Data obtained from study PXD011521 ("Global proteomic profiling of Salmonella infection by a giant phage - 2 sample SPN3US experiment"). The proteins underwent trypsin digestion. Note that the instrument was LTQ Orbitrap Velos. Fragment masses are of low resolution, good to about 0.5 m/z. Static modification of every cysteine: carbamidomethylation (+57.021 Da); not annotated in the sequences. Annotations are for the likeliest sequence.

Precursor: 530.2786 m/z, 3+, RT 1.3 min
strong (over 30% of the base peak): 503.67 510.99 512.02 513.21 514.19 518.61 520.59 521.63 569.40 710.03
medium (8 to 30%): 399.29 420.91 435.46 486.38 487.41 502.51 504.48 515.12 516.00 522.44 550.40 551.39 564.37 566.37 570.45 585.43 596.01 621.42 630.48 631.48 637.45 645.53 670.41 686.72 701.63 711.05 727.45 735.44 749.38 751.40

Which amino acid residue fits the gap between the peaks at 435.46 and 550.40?
Subtraction gives 114.94, which matches the residue mass of aspartate (D) (115.03).

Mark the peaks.
435.46 is y3 +FLR | 550.40 is y4 +D | 621.42 is y5 +A | 510.99 is y9^2 | 596.01 is y11^2 +GI | 645.53 is y12^2 +V | 710.03 is y13^2 +E | 399.29 is b4 | 569.40 is b6 +GI | 520.59 is b11^2 | 570.45 is b6 iso1

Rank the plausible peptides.
VAEVGINGLDADFLR
P(correct): 0.98